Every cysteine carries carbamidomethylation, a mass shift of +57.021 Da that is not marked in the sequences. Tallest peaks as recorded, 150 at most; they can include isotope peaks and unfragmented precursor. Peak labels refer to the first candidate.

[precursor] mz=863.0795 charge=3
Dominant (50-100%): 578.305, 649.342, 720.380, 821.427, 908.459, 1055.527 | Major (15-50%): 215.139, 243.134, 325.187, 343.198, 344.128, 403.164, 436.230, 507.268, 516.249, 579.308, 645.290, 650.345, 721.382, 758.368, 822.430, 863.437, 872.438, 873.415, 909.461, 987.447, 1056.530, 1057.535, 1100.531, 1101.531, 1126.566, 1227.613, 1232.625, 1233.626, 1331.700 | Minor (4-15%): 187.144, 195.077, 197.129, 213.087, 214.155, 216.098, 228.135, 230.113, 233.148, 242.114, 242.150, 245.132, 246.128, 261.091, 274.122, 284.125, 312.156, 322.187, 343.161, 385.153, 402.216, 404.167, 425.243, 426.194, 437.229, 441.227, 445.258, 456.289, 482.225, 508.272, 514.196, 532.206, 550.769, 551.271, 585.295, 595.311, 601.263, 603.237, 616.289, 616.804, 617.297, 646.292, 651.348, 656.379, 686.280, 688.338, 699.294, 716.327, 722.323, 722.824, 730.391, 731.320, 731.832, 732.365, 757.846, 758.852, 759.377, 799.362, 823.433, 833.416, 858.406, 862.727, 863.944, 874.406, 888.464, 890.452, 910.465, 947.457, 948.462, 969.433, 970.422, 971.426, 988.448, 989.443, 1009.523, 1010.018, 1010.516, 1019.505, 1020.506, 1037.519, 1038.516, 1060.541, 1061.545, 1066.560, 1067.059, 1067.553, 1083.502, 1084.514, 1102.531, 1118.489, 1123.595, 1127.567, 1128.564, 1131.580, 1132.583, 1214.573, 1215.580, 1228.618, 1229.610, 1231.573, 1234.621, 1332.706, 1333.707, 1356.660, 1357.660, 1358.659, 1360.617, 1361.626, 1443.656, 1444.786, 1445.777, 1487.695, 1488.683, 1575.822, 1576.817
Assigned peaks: 322.187 [y2 +FR] | 436.230 [y3 +N] | 507.268 [y4 +A] | 578.305 [y5 +A] | 649.342 [y6 +A] | 720.380 [y7 +A] | 821.427 [y8 +T] | 908.459 [y9 +S] | 1055.527 [y10 +F] | 1126.566 [y11 +A] | 1227.613 [y12 +T] | 1356.660 [y13 +E] | 1487.695 [y14 +M] | 243.134 [b2 +IE] | 403.164 [b3 +C] | 516.249 [b4 +L] | 645.290 [b5 +E] | 987.447 [b8 +LDN] | 1100.531 [b9 +L] | 1231.573 [b10 +M] | 1360.617 [b11 +E] | 402.216 [y8-H2O²⁺] | 890.452 [y9-H2O] | 1037.519 [y10-H2O] | 385.153 [b3-H2O] | 969.433 [b8-H2O] | 970.422 [b8-NH3] | 1083.502 [b9-NH3] | 1443.656 [b12-H2O] | 215.139 [a2] | 617.297 [a5] | 228.135 [int. NL] | 245.132 [int. LM] | 246.128 [int. CL-CO] | 261.091 [int. ME] | 274.122 [int. CL] | 343.161 [int. LDN] | 532.206 [int. ECLE] | 404.167 [b3 iso1] | 437.229 [y3 iso1] | 508.272 [y4 iso1] | 579.308 [y5 iso1] | 646.292 [b5 iso1] | 650.345 [y6 iso1] | 651.348 [y6 iso2] | 721.382 [y7 iso1] | 822.430 [y8 iso1] | 823.433 [y8 iso2] | 909.461 [y9 iso1] | 910.465 [y9 iso2] | 971.426 [b8-NH3 iso1] | 988.448 [b8 iso1] | 989.443 [b8 iso2] | 1038.516 [y10-H2O iso1] | 1056.530 [y10 iso1] | 1057.535 [y10 iso2] | 1084.514 [b9-NH3 iso1] | 1101.531 [b9 iso1] | 1102.531 [b9 iso2] | 1127.567 [y11 iso1] | 1128.564 [y11 iso2] | 1228.618 [y12 iso1] | 1229.610 [y12 iso2] | 1357.660 [y13 iso1] | 1358.659 [y13 iso2] | 1361.626 [b11 iso1] | 1488.683 [y14 iso1]
Proposed sequence: IECLELDNLMETAFSTAAAANFR [99%]
PTMs: only the fixed ones | Calculated mass: 2586.2094 Da | Error: +2.8 ppm | Matched intensity: 64% | Backbone bonds with an ion: 18 of 22 | Protein match: Succinate dehydrogenase flavoprotein subunit (sdhA, A0A6L9JG92) | Species: Photorhabdus laumondii | Neutral mass: 2586.217 Da
Likely also present: ITQLLNESLMLVTALNTHIGYDK (3+, m/z 863.13): 343.198 [b3] | 456.289 [b4] | 482.225 [y4] | 595.311 [y5] | 732.365 [y6] | 833.416 [y7] | 947.457 [y8] | 1060.541 [y9] | 1131.580 [y10] | 1232.625 [y11] | 1331.700 [y12] | 1444.786 [y13] | 1575.822 [y14]

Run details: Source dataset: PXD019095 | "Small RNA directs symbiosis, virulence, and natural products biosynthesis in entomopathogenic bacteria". organism=Photorhabdus laumondii. Digestion enzyme: trypsin. Which instrument? Q Exactive.